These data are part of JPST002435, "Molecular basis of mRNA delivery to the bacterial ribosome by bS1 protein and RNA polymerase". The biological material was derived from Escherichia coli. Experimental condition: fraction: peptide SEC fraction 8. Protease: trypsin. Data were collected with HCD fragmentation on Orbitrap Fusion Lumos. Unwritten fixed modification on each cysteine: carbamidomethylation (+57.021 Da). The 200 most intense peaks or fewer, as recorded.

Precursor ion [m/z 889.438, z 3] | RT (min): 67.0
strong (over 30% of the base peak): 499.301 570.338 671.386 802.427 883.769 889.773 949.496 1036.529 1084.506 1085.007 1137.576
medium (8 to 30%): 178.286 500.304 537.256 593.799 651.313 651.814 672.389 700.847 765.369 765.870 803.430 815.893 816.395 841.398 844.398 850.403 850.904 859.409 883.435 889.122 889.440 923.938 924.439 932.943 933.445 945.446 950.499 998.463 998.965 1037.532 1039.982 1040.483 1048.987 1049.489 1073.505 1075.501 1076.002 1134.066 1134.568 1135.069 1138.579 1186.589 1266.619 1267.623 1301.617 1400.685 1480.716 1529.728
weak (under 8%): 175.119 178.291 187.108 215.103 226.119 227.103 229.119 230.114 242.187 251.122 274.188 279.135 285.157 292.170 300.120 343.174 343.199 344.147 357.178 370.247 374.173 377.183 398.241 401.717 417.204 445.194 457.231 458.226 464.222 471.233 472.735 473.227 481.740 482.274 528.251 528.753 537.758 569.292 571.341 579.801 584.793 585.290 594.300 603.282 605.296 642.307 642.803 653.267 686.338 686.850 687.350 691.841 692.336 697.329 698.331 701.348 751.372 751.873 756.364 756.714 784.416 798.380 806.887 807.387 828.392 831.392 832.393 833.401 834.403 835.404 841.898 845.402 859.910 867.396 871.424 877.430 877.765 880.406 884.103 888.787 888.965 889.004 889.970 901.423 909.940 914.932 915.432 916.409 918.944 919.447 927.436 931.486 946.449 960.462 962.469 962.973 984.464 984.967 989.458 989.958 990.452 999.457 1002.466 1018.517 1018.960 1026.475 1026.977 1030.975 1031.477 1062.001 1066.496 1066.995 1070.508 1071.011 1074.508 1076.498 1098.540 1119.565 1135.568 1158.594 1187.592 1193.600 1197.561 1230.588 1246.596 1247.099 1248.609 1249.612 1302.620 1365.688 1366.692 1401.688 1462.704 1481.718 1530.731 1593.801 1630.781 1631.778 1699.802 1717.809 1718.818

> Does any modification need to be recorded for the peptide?
No, nothing to report.

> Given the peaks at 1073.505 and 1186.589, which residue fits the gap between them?
Gap of 113.084 observed, consistent with residue mass 113.084 for leucine or isoleucine (L/I).

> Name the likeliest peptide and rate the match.
ADRQPEFTQIDVETSFMTAPQVR (firm, 99%)

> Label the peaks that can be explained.
ion	m/z
y1	175.12
DV-CO internal	187.11
DV internal	215.10
QP internal	226.12
PE internal	227.10
ID internal	229.12
TQ internal	230.11
y2	274.19
b3	343.17
TQI internal	343.20
DVE internal	344.15
QID internal	357.18
PEF internal	374.17
FTQ internal	377.18
y7++	401.72
DVET internal	445.19
IDVE internal	457.23
TQID internal	458.23
b8-H2O++	464.22
b4	471.23
b8++	473.23
y4-NH3	482.27
y4	499.30
y4 iso1	500.30
b9-H2O++	528.25
b9-H2O++ iso1	528.75
b9++	537.26
b9++ iso1	537.76
y10++	569.29
y5	570.34
y5 iso1	571.34
b10-H2O++	584.79
b10-H2O++ iso1	585.29
b10++	593.80
b10++ iso1	594.30
PEFTQ internal	603.28
b11-H2O++	642.31
b11++	651.31
b11++ iso1	651.81
y6	671.39
y6 iso1	672.39
b12-H2O++	691.84
b12-H2O++ iso1	692.34
b6	697.33
b6 iso1	698.33
b12++	700.85
b12++ iso1	701.35
b13-H2O++	756.36
b13++	765.37
b13++ iso1	765.87
y7-H2O	784.42
y7	802.43
y7 iso1	803.43
b14-H2O++	806.89
b14-H2O++ iso1	807.39
b14++	815.89
b14++ iso1	816.40
b7	844.40
b7 iso1	845.40
b15-H2O++	850.40
b15-H2O++ iso1	850.90
b15++	859.41
b15++ iso1	859.91
prec-H2O+++	883.44
prec-H2O+++ iso1	883.77
prec-H2O+++ iso2	884.10
prec+++	889.44
prec+++ iso1	889.77
b16-H2O++	923.94
b16-H2O++ iso1	924.44
b8-H2O	927.44
y8-H2O	931.49
b16++	932.94
b16++ iso1	933.45
b8	945.45
b8 iso1	946.45
y8	949.50
y8 iso1	950.50
b17-H2O++	989.46
b17-H2O++ iso1	989.96
b17-H2O++ iso2	990.45
b17++	998.46
b17++ iso1	998.97
y9-H2O	1018.52
y9	1036.53
y9 iso1	1037.53
b18-H2O++	1039.98
b18-H2O++ iso1	1040.48
b18++	1048.99
b18++ iso1	1049.49
b9	1073.51
b9 iso1	1074.51
b19-H2O++	1075.50
b19-H2O++ iso1	1076.00
b19-H2O++ iso2	1076.50
b19++	1084.51
b19++ iso1	1085.01
y19++	1098.54
y10-H2O	1119.57
y10	1137.58
y10 iso1	1138.58
a10	1158.59
b10	1186.59
b10 iso1	1187.59
b22++	1246.60
b22++ iso1	1247.10
y11-H2O	1248.61
y11-H2O iso1	1249.61
y11	1266.62
y11 iso1	1267.62
b11	1301.62
b11 iso1	1302.62
y12	1365.69
y12 iso1	1366.69
b12	1400.69
b12 iso1	1401.69
y13-H2O	1462.70
y13	1480.72
y13 iso1	1481.72
b13	1529.73
b13 iso1	1530.73
y14	1593.80
b14	1630.78
b14 iso1	1631.78
b15-H2O	1699.80
b15	1717.81
b15 iso1	1718.82

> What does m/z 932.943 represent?
m/z 932.943 is b16++: the first 16 residues (ADRQPEFTQIDVETSF), charge 2+.